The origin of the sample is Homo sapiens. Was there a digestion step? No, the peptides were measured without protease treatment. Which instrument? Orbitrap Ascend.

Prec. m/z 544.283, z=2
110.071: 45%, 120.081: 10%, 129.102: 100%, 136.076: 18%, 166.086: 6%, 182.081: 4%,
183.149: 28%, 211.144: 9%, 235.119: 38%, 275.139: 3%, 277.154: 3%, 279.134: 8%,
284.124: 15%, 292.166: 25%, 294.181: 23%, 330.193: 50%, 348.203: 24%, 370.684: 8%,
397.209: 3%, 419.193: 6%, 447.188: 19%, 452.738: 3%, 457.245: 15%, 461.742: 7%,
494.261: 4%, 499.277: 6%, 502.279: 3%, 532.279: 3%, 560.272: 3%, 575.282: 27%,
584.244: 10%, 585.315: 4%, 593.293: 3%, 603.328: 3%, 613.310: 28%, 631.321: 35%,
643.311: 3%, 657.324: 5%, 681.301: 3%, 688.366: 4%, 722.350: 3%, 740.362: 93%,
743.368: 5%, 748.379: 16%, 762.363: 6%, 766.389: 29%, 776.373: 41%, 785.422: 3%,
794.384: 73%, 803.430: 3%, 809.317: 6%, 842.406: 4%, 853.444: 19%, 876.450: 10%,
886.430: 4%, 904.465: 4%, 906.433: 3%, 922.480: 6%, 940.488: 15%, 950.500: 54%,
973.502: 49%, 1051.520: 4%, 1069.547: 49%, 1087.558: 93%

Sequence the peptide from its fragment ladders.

Converting the precursor at m/z 544.283 (2+) to neutral mass gives 1086.551 Da.

y ladder from the C-terminus, baseline water + proton = 19.018:
y1 166.086: +147.068 = F
y2 294.181: +128.095 = K
y3 457.245: +163.064 = Y
y? 643.311: +186.066 = maybe W, or A + D, or E + G; order not shown
y? 740.362: +97.051 = P
y? 853.444: +113.082 = L/I
y? 950.500: +97.056 = P
From the final y ion to the full peptide (MH+): 137.06 = H

The b-ion series, read from the N-terminus, with a start of 1.007 (one proton):
b2 235.119: +234.112 = maybe A + Y, or F + S, or H + P; order not shown
b3 348.203: +113.084 = L/I
b5 502.279: +154.076 = maybe G + P; order not shown
b6 631.321: +129.042 = E
b7 794.384: +163.063 = Y
b8 922.480: +128.096 = K
Remainder from the last b ion to MH+ minus water: 147.07 = F

Between the cleavages of b 502.279 and y 643.311, by the precursor mass: 57.02 = G

The match is HPIPGEYKF (calculated mass 1086.550 Da). Telling L from I takes more than these masses.

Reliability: 0.99
Peak annotations: [(166.086, "y1"), (294.181, "y2"), (457.245, "y3"), (643.311, "y5"), (740.362, "y6"), (370.684, "y6(2+)"), (853.444, "y7"), (950.500, "y8"), (235.119, "b2"), (348.203, "b3"), (502.279, "b5"), (631.321, "b6"), (794.384, "b7"), (922.480, "b8"), (461.742, "b8(2+)"), (277.154, "y2-17"), (722.350, "y6-18"), (330.193, "b3-18"), (613.310, "b6-18"), (776.373, "b7-18"), (904.465, "b8-18"), (452.738, "b8-18(2+)"), (603.328, "a6"), (766.389, "a7"), (1087.558, "p"), (183.149, "PI-28 internal"), (211.144, "PI internal"), (284.124, "PGE internal"), (292.166, "YK internal"), (397.209, "IPGE internal"), (447.188, "PGEY internal"), (494.261, "PIPGE internal"), (575.282, "PGEYK internal"), (657.324, "PIPGEY internal"), (110.071, "immonium H"), (120.081, "immonium F"), (136.076, "immonium Y")]